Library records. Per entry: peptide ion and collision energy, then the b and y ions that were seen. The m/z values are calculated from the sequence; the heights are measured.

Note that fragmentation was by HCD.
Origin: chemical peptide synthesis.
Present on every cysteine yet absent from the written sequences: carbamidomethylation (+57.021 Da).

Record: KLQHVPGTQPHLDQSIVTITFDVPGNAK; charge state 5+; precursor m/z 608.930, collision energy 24
147.113	2	y1
243.637	10	y5 2+
254.154	1	b7 3+
254.156	1	b4 2+
293.171	2	y6 2+
303.690	13	b5 2+
332.193	1	y3
389.214	3	y4
424.219	10	y8 2+
474.743	10	y9 2+
486.267	100	y5
495.280	2	b9 2+
507.304	10	b4
527.283	3	b14 3+
531.285	4	y10 2+
556.294	21	b15 3+
581.809	5	y11 2+
585.336	28	y6
593.988	12	b16 3+
606.372	10	b5
612.336	3	b11 2+
627.011	17	b17 3+
631.343	2	y12 2+
660.694	35	b18 3+
700.362	49	y7
726.391	14	b13 2+
727.383	3	y20 3+
732.071	11	b20 3+
790.421	3	b14 2+
795.430	2	y15 2+
833.937	22	b15 2+
847.431	35	y8
890.479	28	b16 2+
940.013	16	b17 2+
948.479	20	y9
990.537	12	b18 2+
1047.079	3	b19 2+
1162.610	1	y11

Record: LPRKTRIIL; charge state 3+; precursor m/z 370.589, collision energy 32
132.102	4	y1
245.186	1	y2
376.748	11	b6 2+
433.290	12	b7 2+
450.311	2	y7 2+
489.832	5	b8 2+
495.340	1	b4
498.837	100	y8 2+
514.371	1	y4
615.419	2	y5
743.514	6	y6
752.489	1	b6

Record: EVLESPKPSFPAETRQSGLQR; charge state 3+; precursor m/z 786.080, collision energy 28
175.119	7	y1
229.118	20	b2
342.202	10	b3
471.245	8	b4
473.265	24	y8 2+
558.277	4	b5
621.831	6	y11 2+
787.408	62	y14 2+
851.455	6	y15 2+
899.982	100	y16 2+
943.498	48	y17 2+
1008.019	25	y18 2+
1064.561	13	y19 2+
1091.561	4	b20 2+
1411.710	3	b13

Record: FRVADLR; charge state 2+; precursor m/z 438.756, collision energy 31
175.119	30	y1
288.203	100	y2
295.158	2	b5 2+
304.177	8	b2
365.222	3	y6 2+
403.230	4	y3
474.267	15	y4
573.336	29	y5
589.309	100	b5
702.393	10	b6

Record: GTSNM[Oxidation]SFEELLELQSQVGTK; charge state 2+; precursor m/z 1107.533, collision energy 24
147.113	3	y1
305.182	8	y3
404.250	6	y4
619.341	12	y6
747.400	13	y7
860.484	12	y8
984.983	4	y17 2+
989.526	20	y9
1028.499	4	y18 2+
1079.023	100	y19 2+
1102.610	20	y10
1112.456	8	b10
1215.694	7	y11
1225.541	6	b11
1344.737	10	y12
1354.583	5	b12
1473.780	6	y13
1620.848	4	y14
1707.880	5	y15
1854.915	3	y16

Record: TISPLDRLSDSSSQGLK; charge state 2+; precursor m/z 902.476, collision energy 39
147.113	100	y1
215.139	52	b2
260.197	22	y2
302.171	13	b3
317.218	63	y3
532.309	9	y5
706.373	24	y7
783.436	10	b7
795.410	11	y15 2+
908.432	11	y9
1098.579	57	b10
1185.611	10	b11
1272.643	10	b12
1292.644	9	y12
1359.675	9	b13
1502.781	13	y14
1544.755	16	b15
1589.813	13	y15

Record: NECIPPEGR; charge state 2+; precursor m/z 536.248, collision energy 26
232.140	2	y2
244.093	12	b2
278.148	3	y5 2+
404.123	24	b3
458.236	3	y4
517.208	7	b4
555.289	100	y5
668.373	15	y6
828.403	23	y7

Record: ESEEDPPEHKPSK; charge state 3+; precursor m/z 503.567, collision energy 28
217.082	3	b2
331.198	3	y3
411.727	6	y7 2+
460.253	100	y8 2+
517.767	13	y9 2+
582.288	10	y10 2+
646.810	7	y11 2+
690.326	3	y12 2+
822.447	2	y7

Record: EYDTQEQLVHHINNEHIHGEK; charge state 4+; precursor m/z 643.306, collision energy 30
147.113	25	y1
293.113	17	b2
333.177	37	y3
360.693	4	y6 2+
443.222	8	y11 3+
470.236	48	y4
482.236	8	y8 2+
488.908	21	y12 3+
521.931	14	y13 3+
539.257	8	y9 2+
559.625	24	y14 3+
583.320	25	y5
595.799	22	y10 2+
602.312	28	y15 3+
645.326	70	y16 3+
664.329	65	y11 2+
688.012	36	y17 3+
720.379	19	y6
721.695	81	y18 3+
732.858	75	y12 2+
760.037	100	y19 3+
782.392	41	y13 2+
814.391	7	y20 3+
838.934	52	y14 2+
849.421	6	y7
902.964	36	y15 2+
963.464	13	y8
967.485	48	y16 2+
1031.514	17	y17 2+
1077.507	20	y9
1190.591	7	y10

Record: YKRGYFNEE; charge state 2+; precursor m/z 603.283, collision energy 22
148.060	8	y1
277.103	9	y2
391.146	6	y3
448.267	4	b3
465.235	11	b7 2+
521.751	11	y8 2+
529.756	100	b8 2+
668.352	6	b5
815.420	15	b6
914.400	8	y7
929.463	21	b7
1058.505	11	b8

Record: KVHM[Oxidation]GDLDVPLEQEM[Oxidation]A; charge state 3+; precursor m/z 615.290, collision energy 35
228.171	3	b2
237.090	41	y2
342.660	13	b6 2+
365.230	9	b3
366.133	6	y3
399.202	8	b7 2+
456.716	100	b8 2+
494.192	3	y4
506.250	38	b9 2+
512.265	4	b4
554.776	23	b10 2+
569.286	4	b5
611.318	12	b11 2+
675.840	11	b12 2+
684.313	8	b6
739.869	6	b13 2+
797.397	4	b7
804.390	2	b14 2+
833.371	14	y7
912.424	36	b8
1011.493	31	b9
1221.630	1	b11
1350.672	1	b12